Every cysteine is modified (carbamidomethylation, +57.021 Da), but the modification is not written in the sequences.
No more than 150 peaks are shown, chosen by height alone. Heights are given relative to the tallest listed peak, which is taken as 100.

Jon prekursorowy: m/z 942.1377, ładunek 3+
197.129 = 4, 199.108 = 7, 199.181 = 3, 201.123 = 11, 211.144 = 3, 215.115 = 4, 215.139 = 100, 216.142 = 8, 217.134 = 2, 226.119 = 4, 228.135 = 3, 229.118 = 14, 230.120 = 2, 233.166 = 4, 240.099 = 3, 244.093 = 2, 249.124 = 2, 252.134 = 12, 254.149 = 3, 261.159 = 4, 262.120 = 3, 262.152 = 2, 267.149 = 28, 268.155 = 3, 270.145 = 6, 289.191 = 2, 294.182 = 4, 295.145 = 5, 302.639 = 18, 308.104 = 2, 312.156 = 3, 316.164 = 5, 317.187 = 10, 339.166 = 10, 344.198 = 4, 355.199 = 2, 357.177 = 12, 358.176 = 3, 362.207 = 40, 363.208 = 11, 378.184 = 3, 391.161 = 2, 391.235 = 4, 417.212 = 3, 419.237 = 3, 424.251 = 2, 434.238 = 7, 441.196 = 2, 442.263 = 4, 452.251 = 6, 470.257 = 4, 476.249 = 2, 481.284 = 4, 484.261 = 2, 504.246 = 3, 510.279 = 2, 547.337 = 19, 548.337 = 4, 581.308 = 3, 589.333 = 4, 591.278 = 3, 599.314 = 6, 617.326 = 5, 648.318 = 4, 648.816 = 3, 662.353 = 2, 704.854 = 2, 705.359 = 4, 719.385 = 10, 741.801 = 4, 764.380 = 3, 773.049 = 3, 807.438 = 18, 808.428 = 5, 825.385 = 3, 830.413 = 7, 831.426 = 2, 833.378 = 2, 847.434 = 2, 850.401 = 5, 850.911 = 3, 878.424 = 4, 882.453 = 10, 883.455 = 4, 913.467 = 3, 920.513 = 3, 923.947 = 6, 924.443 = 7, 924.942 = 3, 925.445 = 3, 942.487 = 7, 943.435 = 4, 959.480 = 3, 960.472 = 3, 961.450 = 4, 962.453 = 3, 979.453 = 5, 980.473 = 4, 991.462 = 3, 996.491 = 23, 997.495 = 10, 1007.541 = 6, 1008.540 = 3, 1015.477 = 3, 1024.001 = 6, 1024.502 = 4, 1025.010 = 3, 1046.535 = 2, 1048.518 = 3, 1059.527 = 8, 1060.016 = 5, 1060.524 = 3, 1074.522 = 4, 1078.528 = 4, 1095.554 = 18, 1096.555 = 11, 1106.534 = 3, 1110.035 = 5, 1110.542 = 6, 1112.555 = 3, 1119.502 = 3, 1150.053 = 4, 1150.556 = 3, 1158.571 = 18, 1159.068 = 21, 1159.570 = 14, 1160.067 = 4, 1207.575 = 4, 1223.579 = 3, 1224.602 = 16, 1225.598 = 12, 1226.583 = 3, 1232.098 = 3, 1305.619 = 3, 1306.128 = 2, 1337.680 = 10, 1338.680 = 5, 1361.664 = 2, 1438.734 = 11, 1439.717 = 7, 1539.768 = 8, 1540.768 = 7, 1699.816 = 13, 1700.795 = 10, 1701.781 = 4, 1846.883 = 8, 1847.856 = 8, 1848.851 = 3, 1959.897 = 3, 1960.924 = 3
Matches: {"TIFFPTASLFCTTLEVNYGDRPFK": 0.99}
Modified residues: only the fixed ones
Calculated mass: 2823.3942 Da
Precursor error: -1.0 ppm
Explained intensity: 66%
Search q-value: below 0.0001
Protein's organism: Echinococcus multilocularis
Precursor neutral mass: 2823.391 Da
Fragment annotation: y2 294.18, y3 391.24, y4 547.34, y5 662.35, y6 719.39, y7 882.45, y8 996.49, y9 1095.55, y10 1224.60, y11 1337.68, y12 1438.73, y13 1539.77, y14 1699.82, y14++ 850.40, y15 1846.88, y15++ 923.95, y16++ 980.47, y17++ 1024.00, y18++ 1059.53, y19++ 1110.04, y20++ 1158.57, y21++ 1232.10, y22++ 1305.62, b2 215.14, b3 362.21, y8-NH3 979.45, y9-NH3 1078.53, y10-NH3 1207.58, y17-NH3++ 1015.48, y20-NH3++ 1150.05, y21-NH3++ 1223.58, b2-H2O 197.13, b3-H2O 344.20, b8-H2O 847.43, int PT 199.11, int SL 201.12, int EV 229.12, int IF-CO 233.17, int PTA-H2O 252.13, int IF 261.16, int FF-CO 267.15, int PTA 270.15, int FF 295.15, int FC 308.10, int PTAS 357.18, int FPTA 417.21, int PTASLF 617.33, b2 M+1 216.14, int EV M+1 230.12, int FF-CO M+1 268.16, b3 M+1 363.21, y4 M+1 548.34, y7 M+1 883.46, y15++ M+1 924.44, y15++ M+2 924.94, y15++ M+3 925.45, y8 M+1 997.50, y17++ M+1 1024.50, y17++ M+2 1025.01, y9 M+1 1096.56, y19++ M+1 1110.54, y20-NH3++ M+1 1150.56, y20++ M+1 1159.07, y20++ M+2 1159.57, y20++ M+3 1160.07, y10 M+1 1225.60, y22++ M+1 1306.13, y11 M+1 1338.68, y13 M+1 1540.77

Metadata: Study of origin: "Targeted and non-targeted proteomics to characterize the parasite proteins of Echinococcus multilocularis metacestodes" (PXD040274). The sample was taken from Echinococcus multilocularis. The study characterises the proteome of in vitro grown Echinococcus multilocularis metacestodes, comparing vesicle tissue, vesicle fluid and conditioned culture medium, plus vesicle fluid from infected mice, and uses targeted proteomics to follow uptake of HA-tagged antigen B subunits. Sample details: material: metacestode vesicle tissue; method: nanoLC C18, Q Exactive, data-dependent label-free. Digested with trypsin. The peptide ions were fragmented by HCD.